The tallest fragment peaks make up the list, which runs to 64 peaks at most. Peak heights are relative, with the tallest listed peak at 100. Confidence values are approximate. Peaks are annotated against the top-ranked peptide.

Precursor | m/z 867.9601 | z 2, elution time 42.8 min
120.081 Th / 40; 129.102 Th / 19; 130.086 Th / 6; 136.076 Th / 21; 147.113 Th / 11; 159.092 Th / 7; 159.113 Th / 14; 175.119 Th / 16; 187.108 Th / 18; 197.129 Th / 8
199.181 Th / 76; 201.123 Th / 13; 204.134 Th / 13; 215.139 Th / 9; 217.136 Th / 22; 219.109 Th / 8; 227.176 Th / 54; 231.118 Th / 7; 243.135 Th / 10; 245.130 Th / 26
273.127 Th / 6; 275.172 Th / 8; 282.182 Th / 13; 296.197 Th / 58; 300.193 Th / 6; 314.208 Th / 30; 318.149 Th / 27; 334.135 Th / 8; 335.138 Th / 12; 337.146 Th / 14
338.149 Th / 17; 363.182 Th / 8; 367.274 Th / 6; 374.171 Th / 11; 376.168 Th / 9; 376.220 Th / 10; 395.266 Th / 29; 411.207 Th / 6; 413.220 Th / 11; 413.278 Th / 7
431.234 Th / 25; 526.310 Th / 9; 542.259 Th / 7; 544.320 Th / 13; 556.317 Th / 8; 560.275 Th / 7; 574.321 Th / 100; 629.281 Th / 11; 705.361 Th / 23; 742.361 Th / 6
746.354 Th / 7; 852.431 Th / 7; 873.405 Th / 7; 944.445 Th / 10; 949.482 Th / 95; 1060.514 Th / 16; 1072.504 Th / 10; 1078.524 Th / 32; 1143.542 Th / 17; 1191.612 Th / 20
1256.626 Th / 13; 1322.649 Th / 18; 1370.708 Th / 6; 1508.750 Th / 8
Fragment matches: 120.081: imm. F, 129.102: y1-H2O, 130.086: y1-NH3, 147.113: y1, 187.108: y2-NH3, 199.181: a2, 201.123: internal-IS, 204.134: y2, 215.139: internal-IE-CO, 217.136: internal-MI-CO, 227.176: b2, 231.118: internal-VM, 243.135: internal-IE, 245.130: internal-MI, 275.172: y3, 282.182: internal-ISV-H2O, 296.197: b3-H2O, 300.193: internal-ISV, 314.208: b3, 318.149: internal-SVM, 374.171: internal-EPF, 376.168: internal-PFM, 376.220: y4, 395.266: b4-H2O, 413.278: b4, 431.234: internal-ISVM, 526.310: b5-H2O, 544.320: b5, 574.321: y6, 705.361: y7, 852.431: y8, 949.482: y9, 1060.514: y10-H2O, 1078.524: y10, 1191.612: y11, 1322.649: y12, 1508.750: y14
Call: IISVMIEPFMPTTAGK
Assignment confidence: confident
Modified residues: none
Molecular formula: C79H131N17O22S2
Share of listed intensity explained: 77%
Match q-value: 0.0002

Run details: Protein digestion was performed with trypsin. How were the spectra acquired? On Q Exactive HF, using HCD.